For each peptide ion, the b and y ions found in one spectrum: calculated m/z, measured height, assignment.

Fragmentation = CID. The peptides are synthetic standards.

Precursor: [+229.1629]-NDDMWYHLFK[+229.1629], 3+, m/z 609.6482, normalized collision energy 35
376.276 (19) "y1"
387.247 (23) "y4²⁺"
459.240 (6) "b2"
468.779 (4) "y5²⁺"
523.344 (100) "y2"
561.819 (1) "y6²⁺"
574.267 (24) "b3"
596.258 (23) "b7²⁺"
627.339 (26) "y7²⁺"
636.428 (63) "y3"
652.800 (50) "b8²⁺"
684.852 (7) "y8²⁺"
705.307 (14) "b4"
726.334 (9) "b9²⁺"
773.487 (19) "y4"
891.387 (26) "b5"
936.550 (3) "y5"
1054.450 (49) "b6"

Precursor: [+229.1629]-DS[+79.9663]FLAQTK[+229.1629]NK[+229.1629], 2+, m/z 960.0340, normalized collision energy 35
345.197 (54) "b1"
376.276 (25) "y1"
490.319 (21) "y2"
512.195 (14) "b2"
538.845 (6) "y5²⁺"
574.364 (12) "y6²⁺"
630.906 (9) "y7²⁺"
659.264 (4) "b3"
704.440 (31) "y8²⁺"
715.378 (1) "b8²⁺"
772.348 (69) "b4"
787.939 (100) "y9²⁺"
843.385 (37) "b5"
847.577 (32) "y3"
948.624 (27) "y4"
971.444 (10) "b6"
1076.683 (47) "y5"
1147.720 (71) "y6"
1260.804 (30) "y7"
1407.872 (52) "y8"
1429.749 (4) "b8"
1543.792 (9) "b9"
1574.871 (45) "y9"

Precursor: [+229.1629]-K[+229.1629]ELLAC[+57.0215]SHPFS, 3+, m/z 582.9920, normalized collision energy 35
253.118 (3) "y2"
294.218 (1) "b1²⁺"
350.171 (22) "y3"
358.739 (6) "b2²⁺"
415.281 (3) "b3²⁺"
471.823 (6) "b4²⁺"
507.342 (7) "b5²⁺"
587.428 (6) "b1"
630.873 (35) "b7²⁺"
699.402 (100) "b8²⁺"
716.471 (1) "b2"
918.414 (1) "y8"
942.639 (1) "b4"
1013.676 (2) "b5"
1260.739 (3) "b7"

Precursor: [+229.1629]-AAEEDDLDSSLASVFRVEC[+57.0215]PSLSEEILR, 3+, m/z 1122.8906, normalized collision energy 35
372.244 (6) "b2"
401.287 (5) "y3"
473.764 (4) "y8²⁺"
501.287 (12) "b3"
522.290 (2) "y9²⁺"
530.330 (9) "y4"
602.306 (2) "y10²⁺"
630.330 (9) "b4"
716.361 (1) "y12²⁺"
745.357 (33) "b5"
746.404 (23) "y6"
794.412 (1) "y13²⁺"
859.488 (8) "y7"
860.383 (52) "b6"
867.946 (3) "y14²⁺"
917.480 (2) "y15²⁺"
946.520 (6) "y8"
960.996 (6) "y16²⁺"
973.468 (6) "b7"
996.515 (4) "y17²⁺"
1018.013 (5) "b17²⁺"
1043.573 (17) "y9"
1053.057 (10) "y18²⁺"
1082.534 (33) "b18²⁺"
1088.495 (61) "b8"
1096.573 (8) "y19²⁺"
1140.089 (100) "y20²⁺"
1162.549 (11) "b19²⁺"
1175.526 (4) "b9"
1197.602 (9) "y21²⁺"
1203.604 (28) "y10"
1211.076 (3) "b20²⁺"
1254.592 (92) "b21²⁺"
1262.559 (4) "b10"
1311.658 (70) "y23²⁺"
1332.646 (12) "y11"
1354.650 (3) "b23²⁺"
1369.171 (14) "y24²⁺"
1375.643 (4) "b11"
1419.171 (17) "b24²⁺"
1431.715 (12) "y12"
1433.692 (16) "y25²⁺"
1446.680 (5) "b12"
1483.692 (24) "b25²⁺"
1498.214 (5) "y26²⁺"
1533.712 (29) "b13"
1540.234 (4) "b26²⁺"
1587.816 (3) "y13"
1596.776 (35) "b27²⁺"
1779.849 (1) "b15"

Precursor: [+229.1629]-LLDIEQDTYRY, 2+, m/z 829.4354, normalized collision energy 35
338.182 (2) "y2"
343.254 (17) "b1"
456.338 (13) "b2"
501.246 (8) "y3"
571.365 (100) "b3"
602.293 (78) "y4"
684.449 (16) "b4"
717.320 (5) "y5"
738.898 (38) "b10²⁺"
813.492 (28) "b5"
845.379 (19) "y6"
941.551 (10) "b6"
974.421 (12) "y7"
1056.578 (78) "b7"
1087.505 (86) "y8"
1157.625 (8) "b8"
1202.532 (21) "y9"
1315.616 (23) "y10"
1320.688 (3) "b9"

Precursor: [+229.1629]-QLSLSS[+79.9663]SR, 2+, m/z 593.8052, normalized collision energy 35
175.119 (14) "y1"
258.594 (1) "y4²⁺"
262.151 (100) "y2"
315.136 (6) "y5²⁺"
358.229 (20) "b1"
415.194 (3) "y7²⁺"
429.149 (14) "y3"
471.313 (32) "b2"
516.181 (25) "y4"
558.345 (41) "b3"
629.265 (13) "y5"
671.429 (33) "b4"
716.297 (18) "y6"
758.461 (11) "b5"
829.382 (14) "y7"
925.459 (2) "b6"
1012.491 (8) "b7"

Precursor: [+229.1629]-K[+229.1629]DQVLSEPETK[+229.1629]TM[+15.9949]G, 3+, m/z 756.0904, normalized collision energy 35
351.731 (35) "b2²⁺"
415.760 (12) "b3²⁺"
465.295 (12) "b4²⁺"
504.765 (15) "y7²⁺"
521.837 (23) "b5²⁺"
565.353 (15) "b6²⁺"
587.428 (4) "b1"
629.874 (100) "b7²⁺"
678.400 (8) "b8²⁺"
681.380 (8) "y4"
702.455 (8) "b2"
718.879 (35) "y11²⁺"
742.922 (8) "b9²⁺"
782.428 (8) "y5"
793.445 (4) "b10²⁺"
929.582 (4) "b4"
972.074 (4) "b11²⁺"
1008.523 (35) "y7"
1022.598 (4) "b12²⁺"
1042.666 (4) "b5"
1137.566 (4) "y8"
1224.598 (8) "y9"
1258.741 (12) "b7"

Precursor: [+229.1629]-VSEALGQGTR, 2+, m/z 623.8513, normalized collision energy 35
175.119 (2) "y1"
276.167 (1) "y2"
316.180 (8) "y6²⁺"
329.239 (28) "b1"
333.188 (4) "y3"
416.271 (14) "b2"
461.247 (5) "y4"
518.268 (19) "y5"
545.313 (44) "b3"
616.350 (38) "b4"
631.352 (10) "y6"
702.389 (51) "y7"
729.434 (43) "b5"
786.456 (18) "b6"
831.432 (16) "y8"
914.514 (29) "b7"
918.464 (100) "y9"
971.536 (13) "b8"
1072.584 (34) "b9"

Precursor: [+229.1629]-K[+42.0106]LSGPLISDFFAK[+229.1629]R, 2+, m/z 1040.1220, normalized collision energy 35
400.276 (32) "b1"
513.360 (20) "b2"
532.377 (3) "y2"
600.392 (17) "b3"
603.414 (3) "y3"
657.413 (14) "b4"
711.919 (4) "y10²⁺"
740.430 (7) "y11²⁺"
750.482 (6) "y4"
754.466 (2) "b5"
783.946 (3) "y12²⁺"
840.488 (15) "y13²⁺"
867.550 (18) "b6"
897.551 (100) "y5"
953.066 (16) "b13²⁺"
980.634 (21) "b7"
1012.578 (21) "y6"
1067.666 (4) "b8"
1099.610 (21) "y7"
1182.693 (61) "b9"
1212.694 (8) "y8"
1325.778 (2) "y9"
1329.762 (3) "b10"
1422.831 (13) "y10"
1476.830 (3) "b11"
1479.852 (16) "y11"
1547.867 (2) "b12"
1566.884 (21) "y12"
1679.968 (16) "y13"
1905.125 (6) "b13"

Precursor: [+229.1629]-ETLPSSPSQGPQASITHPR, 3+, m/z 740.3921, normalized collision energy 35
255.643 (2) "y4²⁺"
272.172 (30) "y2"
359.213 (5) "b1"
391.219 (3) "y7²⁺"
409.231 (21) "y3"
455.249 (3) "y8²⁺"
460.260 (10) "b2"
503.775 (46) "y9²⁺"
510.278 (35) "y4"
532.286 (40) "y10²⁺"
573.345 (68) "b3"
596.315 (11) "y11²⁺"
623.362 (19) "y5"
639.831 (6) "y12²⁺"
670.397 (6) "b4"
688.357 (56) "y13²⁺"
710.394 (63) "y6"
731.873 (19) "y14²⁺"
757.429 (22) "b5"
775.390 (3) "y15²⁺"
781.432 (35) "y7"
823.916 (11) "y16²⁺"
844.461 (100) "b6"
880.458 (5) "y17²⁺"
909.490 (10) "y8"
930.982 (5) "y18²⁺"
941.514 (2) "b7"
974.502 (49) "b17²⁺"
1006.543 (44) "y9"
1023.029 (10) "b18²⁺"
1028.546 (16) "b8"
1063.564 (49) "y10"
1156.605 (29) "b9"
1191.623 (6) "y11"
1213.626 (27) "b10"
1278.655 (5) "y12"
1375.708 (5) "y13"
1810.938 (2) "b16"

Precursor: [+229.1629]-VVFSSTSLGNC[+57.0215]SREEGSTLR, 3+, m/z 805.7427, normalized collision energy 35
288.203 (1) "y2"
329.239 (15) "b1"
389.251 (2) "y3"
428.307 (8) "b2"
474.249 (3) "y8²⁺"
517.765 (7) "y9²⁺"
533.304 (23) "y5"
575.375 (11) "b3"
597.780 (4) "y10²⁺"
654.802 (5) "y11²⁺"
662.347 (18) "y6"
683.312 (6) "y12²⁺"
739.854 (14) "y13²⁺"
749.440 (10) "b5"
783.370 (100) "y14²⁺"
791.389 (65) "y7"
812.919 (7) "b13²⁺"
850.487 (3) "b6"
877.441 (16) "b14²⁺"
920.926 (10) "y17²⁺"
937.519 (8) "b7"
941.962 (35) "b15²⁺"
947.490 (2) "y8"
970.473 (8) "b16²⁺"
994.461 (38) "y18²⁺"
1013.989 (11) "b17²⁺"
1034.522 (5) "y9"
1043.995 (72) "y19²⁺"
1050.603 (7) "b8"
1064.513 (24) "b18²⁺"
1107.625 (9) "b9"
1121.055 (30) "b19²⁺"
1221.668 (3) "b10"
1381.698 (2) "b11"
1468.730 (1) "b12"

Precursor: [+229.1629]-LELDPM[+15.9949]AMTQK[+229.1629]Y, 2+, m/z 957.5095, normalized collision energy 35
472.297 (10) "b2"
585.381 (7) "b3"
700.408 (100) "b4"
768.445 (3) "y4"
866.973 (17) "b11²⁺"
1214.611 (57) "y8"
1329.638 (3) "y9"

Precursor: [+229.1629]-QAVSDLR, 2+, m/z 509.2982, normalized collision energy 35
175.119 (5) "y1"
288.203 (83) "y2"
358.229 (3) "b1"
429.266 (2) "b2"
528.334 (3) "b3"
615.366 (1) "b4"
660.367 (2) "y6"
730.393 (100) "b5"
843.477 (2) "b6"

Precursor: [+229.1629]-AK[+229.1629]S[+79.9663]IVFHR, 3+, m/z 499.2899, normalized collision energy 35
156.593 (1) "y2²⁺"
175.119 (34) "y1"
230.127 (12) "y3²⁺"
301.207 (5) "b1"
312.178 (12) "y2"
329.736 (25) "b2²⁺"
336.203 (1) "y5²⁺"
413.235 (8) "b3²⁺"
459.246 (53) "y3"
469.777 (7) "b4²⁺"
519.312 (45) "b5²⁺"
558.315 (32) "y4"
592.846 (23) "b6²⁺"
598.331 (44) "y7²⁺"
658.465 (1) "b2"
661.375 (100) "b7²⁺"
671.399 (72) "y5"
838.397 (2) "y6"
1037.616 (1) "b5"